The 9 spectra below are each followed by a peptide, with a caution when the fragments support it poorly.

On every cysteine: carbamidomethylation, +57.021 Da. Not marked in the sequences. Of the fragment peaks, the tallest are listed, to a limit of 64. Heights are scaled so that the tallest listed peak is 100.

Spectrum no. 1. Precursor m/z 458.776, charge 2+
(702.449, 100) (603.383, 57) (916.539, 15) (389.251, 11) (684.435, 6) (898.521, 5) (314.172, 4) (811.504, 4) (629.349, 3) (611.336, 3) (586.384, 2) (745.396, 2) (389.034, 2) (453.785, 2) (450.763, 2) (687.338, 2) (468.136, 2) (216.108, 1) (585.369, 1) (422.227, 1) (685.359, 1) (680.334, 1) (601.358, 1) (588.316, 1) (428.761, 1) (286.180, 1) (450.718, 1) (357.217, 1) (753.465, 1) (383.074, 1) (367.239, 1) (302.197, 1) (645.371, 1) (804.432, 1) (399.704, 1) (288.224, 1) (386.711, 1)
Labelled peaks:
389.25: y3 +TIR
603.38: y4 +K(hib)
302.20: y4++
702.45: y5 +V
314.17: b3 +DVV
629.35: b5 +K(hib)T
585.37: y4-H2O
684.44: y5-H2O
611.34: b5-H2O
286.18: a3
601.36: a5
Peptide: DVVK(hib)TIR [probable, 90%]
Bond coverage: 4 of 6 | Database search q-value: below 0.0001 | Order not shown by the fragments: D1-V2, I6-R7

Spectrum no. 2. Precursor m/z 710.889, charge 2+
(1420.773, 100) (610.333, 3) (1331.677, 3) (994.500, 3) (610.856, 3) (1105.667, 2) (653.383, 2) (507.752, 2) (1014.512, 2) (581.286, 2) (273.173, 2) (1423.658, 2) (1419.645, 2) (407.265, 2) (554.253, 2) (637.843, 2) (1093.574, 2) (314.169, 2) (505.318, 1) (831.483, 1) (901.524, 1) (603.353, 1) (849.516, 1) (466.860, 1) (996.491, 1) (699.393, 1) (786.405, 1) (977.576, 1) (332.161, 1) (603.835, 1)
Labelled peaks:
407.27: y3 +FLK
849.52: y6 +K(hib)LD
977.58: y7 +Q
1105.67: y8 +K
610.86: y9++ +D
786.41: b6
1014.51: b8 +LD
507.75: b8++
581.29: b9++ +F
637.84: b10++ +L
831.48: y6-H2O
554.25: b5-H2O
996.49: b8-H2O
1420.77: parent
Peptide: AEDKQK(hib)LDFLK [possible, 40%]

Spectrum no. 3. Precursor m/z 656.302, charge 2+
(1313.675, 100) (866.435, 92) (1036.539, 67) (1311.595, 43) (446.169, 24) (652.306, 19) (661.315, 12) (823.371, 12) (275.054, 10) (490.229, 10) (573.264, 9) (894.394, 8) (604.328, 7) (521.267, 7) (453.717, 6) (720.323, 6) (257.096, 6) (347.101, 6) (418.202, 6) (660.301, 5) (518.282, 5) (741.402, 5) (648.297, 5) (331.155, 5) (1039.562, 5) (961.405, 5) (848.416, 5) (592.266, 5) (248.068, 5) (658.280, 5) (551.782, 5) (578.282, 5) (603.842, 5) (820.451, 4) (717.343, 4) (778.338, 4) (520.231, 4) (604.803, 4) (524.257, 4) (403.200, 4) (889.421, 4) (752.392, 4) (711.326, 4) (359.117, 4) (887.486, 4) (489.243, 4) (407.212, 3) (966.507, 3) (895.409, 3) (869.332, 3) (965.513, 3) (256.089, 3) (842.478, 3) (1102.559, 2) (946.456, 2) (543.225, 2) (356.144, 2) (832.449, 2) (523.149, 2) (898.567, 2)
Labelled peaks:
418.20: y3 +ENR
489.24: y4 +A
652.31: y5 +Y
866.44: y6 +K(hib)
965.51: y7 +V
1036.54: y8 +A
347.10: b3 +DCA
446.17: b4 +V
660.30: b5 +K(hib)
823.37: b6 +Y
894.39: b7 +A
848.42: y6-H2O
248.07: a2
1311.60: parent
578.28: K(hib)YAE internal
Peptide: DCAVK(hib)YAENR [probable, 90%]
Bond coverage: 6 of 9 | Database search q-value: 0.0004 | Cleavage: one end was not made by the enzyme | Order not shown by the fragments: D1-C2, E8-R10

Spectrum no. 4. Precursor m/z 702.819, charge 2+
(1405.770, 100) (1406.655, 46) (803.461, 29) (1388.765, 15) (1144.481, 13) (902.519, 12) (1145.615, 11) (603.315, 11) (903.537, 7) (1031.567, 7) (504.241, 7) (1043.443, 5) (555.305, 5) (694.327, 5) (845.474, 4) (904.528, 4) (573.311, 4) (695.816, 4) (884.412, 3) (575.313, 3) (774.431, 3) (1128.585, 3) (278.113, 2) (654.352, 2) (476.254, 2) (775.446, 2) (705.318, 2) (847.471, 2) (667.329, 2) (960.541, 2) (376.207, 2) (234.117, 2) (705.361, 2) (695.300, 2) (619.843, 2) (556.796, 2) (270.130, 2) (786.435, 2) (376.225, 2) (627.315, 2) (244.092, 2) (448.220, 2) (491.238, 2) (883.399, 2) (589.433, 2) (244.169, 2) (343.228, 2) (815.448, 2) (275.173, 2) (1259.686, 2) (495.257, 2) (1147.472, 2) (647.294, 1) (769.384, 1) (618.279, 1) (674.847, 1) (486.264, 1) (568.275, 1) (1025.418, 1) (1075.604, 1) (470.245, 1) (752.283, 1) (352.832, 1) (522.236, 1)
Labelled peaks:
883.40: y6
1043.44: y7 +C
1144.48: y8 +T
522.24: b4
752.28: b6 +DD
1025.42: y7-H2O
Peptide: FLTCDDYEK(hib)K [unlikely, 30%]; else FLTCDDYEKK(hib) [unlikely, 10%]

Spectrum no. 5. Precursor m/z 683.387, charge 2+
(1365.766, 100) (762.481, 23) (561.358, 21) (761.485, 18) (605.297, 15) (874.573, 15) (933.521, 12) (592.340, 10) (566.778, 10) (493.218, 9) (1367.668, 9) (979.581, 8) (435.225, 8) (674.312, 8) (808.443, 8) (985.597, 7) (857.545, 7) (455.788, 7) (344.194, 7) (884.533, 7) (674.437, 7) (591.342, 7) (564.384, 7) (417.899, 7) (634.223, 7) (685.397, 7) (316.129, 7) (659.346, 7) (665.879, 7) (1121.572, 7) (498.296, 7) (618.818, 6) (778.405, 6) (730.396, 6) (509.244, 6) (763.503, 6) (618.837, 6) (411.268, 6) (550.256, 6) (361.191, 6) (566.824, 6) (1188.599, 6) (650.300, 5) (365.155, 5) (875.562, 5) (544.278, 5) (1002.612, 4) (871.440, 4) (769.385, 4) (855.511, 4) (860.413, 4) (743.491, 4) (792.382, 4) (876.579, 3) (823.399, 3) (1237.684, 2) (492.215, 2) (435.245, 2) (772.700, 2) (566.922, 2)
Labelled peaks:
561.36: y4
674.44: y5 +I
761.49: y6 +S
874.57: y7 +L
1002.61: y8 +Q
492.22: b4
605.30: b5 +L
857.55: y7-NH3
985.60: y8-NH3
566.82: y9-NH3++
674.31: b6-H2O
1365.77: parent
Peptide: ESFQLSITK(hib)VK [likely, 75%]; else ESFQLSITKVK(hib) [unlikely, 10%]

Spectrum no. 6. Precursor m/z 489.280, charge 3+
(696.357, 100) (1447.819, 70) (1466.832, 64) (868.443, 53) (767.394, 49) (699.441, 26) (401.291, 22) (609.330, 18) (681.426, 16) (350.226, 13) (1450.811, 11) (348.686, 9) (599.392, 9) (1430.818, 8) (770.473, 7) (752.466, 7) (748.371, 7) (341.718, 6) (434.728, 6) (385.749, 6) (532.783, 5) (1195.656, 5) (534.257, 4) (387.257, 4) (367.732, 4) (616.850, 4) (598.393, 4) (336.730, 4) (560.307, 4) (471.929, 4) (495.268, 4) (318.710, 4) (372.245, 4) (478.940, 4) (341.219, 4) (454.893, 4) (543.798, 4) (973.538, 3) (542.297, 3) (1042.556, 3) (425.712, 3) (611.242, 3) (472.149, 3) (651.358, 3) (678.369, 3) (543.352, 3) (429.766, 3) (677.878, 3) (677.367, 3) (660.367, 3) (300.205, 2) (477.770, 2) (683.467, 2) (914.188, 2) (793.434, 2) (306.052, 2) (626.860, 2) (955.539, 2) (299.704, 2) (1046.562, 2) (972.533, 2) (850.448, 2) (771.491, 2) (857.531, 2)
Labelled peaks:
609.33: y5
696.36: y6 +S
348.69: y6++
767.39: y7 +A
868.44: y8 +T
434.73: y8++
1195.66: y10 +LK(hib)
598.39: b5
299.70: b5++
699.44: b6 +T
350.23: b6++
770.47: b7 +A
385.75: b7++
972.53: b9 +SD
560.31: b10++ +F
616.85: b11++ +I
660.37: b12++ +S
425.71: y8-H2O++
532.78: y9-H2O++
681.43: b6-H2O
341.22: b6-H2O++
752.47: b7-H2O
477.77: b9-H2O++
651.36: b12-H2O++
Peptide: KAALK(hib)TASDFISK [probable, 90%]
Bond coverage: 9 of 12 | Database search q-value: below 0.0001 | Order not shown by the fragments: K1-A3, L4-K5

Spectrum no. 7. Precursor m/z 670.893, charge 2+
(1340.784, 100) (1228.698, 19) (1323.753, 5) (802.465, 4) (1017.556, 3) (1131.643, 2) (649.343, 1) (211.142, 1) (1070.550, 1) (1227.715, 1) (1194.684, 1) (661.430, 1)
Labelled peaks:
802.47: y6
1017.56: y8 +NT
1227.72: y10 +PL
211.14: b2 +IP
1194.68: b10
1340.78: parent
Peptide: IPLNTEQK(hib)ALK [unlikely, 35%]

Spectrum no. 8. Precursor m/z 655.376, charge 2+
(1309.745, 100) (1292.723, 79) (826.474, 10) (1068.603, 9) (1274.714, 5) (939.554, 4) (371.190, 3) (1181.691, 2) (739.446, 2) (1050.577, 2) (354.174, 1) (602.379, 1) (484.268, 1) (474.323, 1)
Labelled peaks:
474.32: y3 +K(hib)LK
602.38: y4 +Q
739.45: y5 +H
826.47: y6 +S
939.55: y7 +I
1068.60: y8 +E
1181.69: y9 +L
371.19: b3 +QLE
484.27: b4 +I
1050.58: b8
1309.75: parent
Peptide: QLEISHQK(hib)LK [probable, 85%]
Bond coverage: 8 of 9 | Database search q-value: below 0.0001 | Order not shown by the fragments: L9-K10

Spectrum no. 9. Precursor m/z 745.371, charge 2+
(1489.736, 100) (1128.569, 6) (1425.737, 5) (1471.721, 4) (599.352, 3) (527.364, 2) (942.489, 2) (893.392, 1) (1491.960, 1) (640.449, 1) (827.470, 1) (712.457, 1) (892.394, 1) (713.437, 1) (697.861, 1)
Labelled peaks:
599.35: y5
827.47: y7 +DL
942.49: y8 +D
1128.57: y9 +W
1489.74: parent
Peptide: K(hib)M(ox)WDDLPEVVR [possible, 40%]

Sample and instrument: The sample is from Mus musculus. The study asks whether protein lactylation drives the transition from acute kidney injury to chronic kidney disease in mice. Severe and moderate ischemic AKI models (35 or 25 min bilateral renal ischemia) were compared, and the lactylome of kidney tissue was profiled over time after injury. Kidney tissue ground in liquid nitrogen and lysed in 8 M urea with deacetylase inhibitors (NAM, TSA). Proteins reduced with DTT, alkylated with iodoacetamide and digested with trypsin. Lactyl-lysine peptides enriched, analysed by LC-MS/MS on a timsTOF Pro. Proteins were proteolysed with trypsin. What were the spectra measured on? timsTOF Pro. Fragment m/z values are singly charged equivalents where a charge could be assigned, and as recorded otherwise.